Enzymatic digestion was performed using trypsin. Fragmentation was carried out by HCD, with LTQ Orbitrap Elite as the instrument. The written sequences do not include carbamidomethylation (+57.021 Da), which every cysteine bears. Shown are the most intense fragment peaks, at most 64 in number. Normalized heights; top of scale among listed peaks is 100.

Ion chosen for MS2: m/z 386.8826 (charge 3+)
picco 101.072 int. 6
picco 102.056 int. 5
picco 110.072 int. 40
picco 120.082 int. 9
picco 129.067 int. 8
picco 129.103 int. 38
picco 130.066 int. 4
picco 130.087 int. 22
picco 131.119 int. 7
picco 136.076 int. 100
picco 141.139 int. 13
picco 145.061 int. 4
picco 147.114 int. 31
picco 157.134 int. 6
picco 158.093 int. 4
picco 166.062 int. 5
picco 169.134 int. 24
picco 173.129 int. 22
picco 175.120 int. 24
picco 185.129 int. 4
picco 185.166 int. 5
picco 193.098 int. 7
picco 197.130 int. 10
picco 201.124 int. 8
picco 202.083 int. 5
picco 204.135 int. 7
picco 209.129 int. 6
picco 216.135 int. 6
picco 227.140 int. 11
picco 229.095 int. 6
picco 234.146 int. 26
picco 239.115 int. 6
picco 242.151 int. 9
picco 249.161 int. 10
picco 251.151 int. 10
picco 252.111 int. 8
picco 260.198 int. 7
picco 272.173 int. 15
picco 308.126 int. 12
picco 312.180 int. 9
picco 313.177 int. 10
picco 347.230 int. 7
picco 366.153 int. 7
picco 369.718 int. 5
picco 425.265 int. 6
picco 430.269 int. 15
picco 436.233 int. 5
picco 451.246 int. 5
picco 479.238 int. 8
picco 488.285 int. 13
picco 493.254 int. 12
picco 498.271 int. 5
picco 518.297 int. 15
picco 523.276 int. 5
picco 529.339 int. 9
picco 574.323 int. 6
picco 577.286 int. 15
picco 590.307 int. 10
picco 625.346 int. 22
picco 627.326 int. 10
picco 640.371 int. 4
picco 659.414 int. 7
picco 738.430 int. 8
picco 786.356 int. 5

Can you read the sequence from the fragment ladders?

The precursor's neutral mass is 1157.626 Da, given m/z 386.8826 and charge 3+.

Take water plus a proton (19.018) as the start and read the y series from the C-terminus:
y1 147.114: +128.096 = K
y2 260.198: +113.084 = L/I
y4 488.285: +228.087 = a gap that fits M + P, or N + N (order open)
y5 625.346: +137.061 = H
y6 738.430: +113.084 = L/I
Mass difference, last y ion to MH+: 420.20 = a stretch of undetermined residues

Partial sequence: <420.20>LH<228.087>LK. I and L are not distinguished.

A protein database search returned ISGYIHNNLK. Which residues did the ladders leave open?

- ISGY: calculated 420.201, observed 420.20
- NN: calculated 228.086, observed 228.087
Its calculated mass is 1157.619 Da, and the precursor gives 1157.626.

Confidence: 0.99
Matched peaks: {"147.114": "y1", "260.198": "y2", "488.285": "y4", "625.346": "y5", "313.177": "y5(2+)", "738.430": "y6", "369.718": "y6(2+)", "451.246": "y7(2+)", "523.276": "y9(2+)", "201.124": "b2", "129.103": "y1-H2O", "130.087": "y1-NH3", "173.129": "a2", "308.126": "int SGY", "366.153": "int HNN", "479.238": "int IHNN", "110.072": "immonium H", "136.076": "immonium Y"}